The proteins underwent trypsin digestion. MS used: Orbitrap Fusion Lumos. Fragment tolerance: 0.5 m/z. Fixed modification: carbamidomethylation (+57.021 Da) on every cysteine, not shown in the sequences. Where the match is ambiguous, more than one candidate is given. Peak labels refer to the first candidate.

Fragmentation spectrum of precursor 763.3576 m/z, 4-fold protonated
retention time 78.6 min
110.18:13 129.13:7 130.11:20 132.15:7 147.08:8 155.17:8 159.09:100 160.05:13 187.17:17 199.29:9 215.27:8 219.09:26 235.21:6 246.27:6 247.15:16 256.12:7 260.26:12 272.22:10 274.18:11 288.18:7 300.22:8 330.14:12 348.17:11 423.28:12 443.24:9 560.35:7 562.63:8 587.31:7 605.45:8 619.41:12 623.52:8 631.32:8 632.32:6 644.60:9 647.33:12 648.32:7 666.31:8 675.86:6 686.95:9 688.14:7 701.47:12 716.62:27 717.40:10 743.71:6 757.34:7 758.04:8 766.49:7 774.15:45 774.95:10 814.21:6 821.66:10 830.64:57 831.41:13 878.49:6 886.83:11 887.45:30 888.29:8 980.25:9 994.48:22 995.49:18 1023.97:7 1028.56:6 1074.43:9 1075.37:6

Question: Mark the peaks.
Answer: 147.08 y1 +K, 260.26 y2 +L, 423.28 y3 +Y, 560.35 y4 +H, 631.32 y5 +A, 994.48 y8 +PHE, 623.52 y10(2+) +NH, 716.62 y12(2+) +GE, 774.15 y13(2+) +D, 830.64 y14(2+) +L, 886.83 y15(2+) +L, 980.25 y16(2+) +W, 1023.97 y17(2+) +S, 247.15 b2 +M(+15.99)V, 348.17 b3 +T, 647.33 b5 +LW, 129.13 y1-18, 130.11 y1-17, 330.14 b3-18, 443.24 b4-18, 1074.43 b10-18, 219.09 a2, 110.18 H immonium, 159.09 W immonium, 1075.37 b10-18 isotope

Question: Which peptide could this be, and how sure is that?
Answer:
1) M(+15.99)VTLWGDDASWLLDGENHPHEAHYLK (prob. 0.99)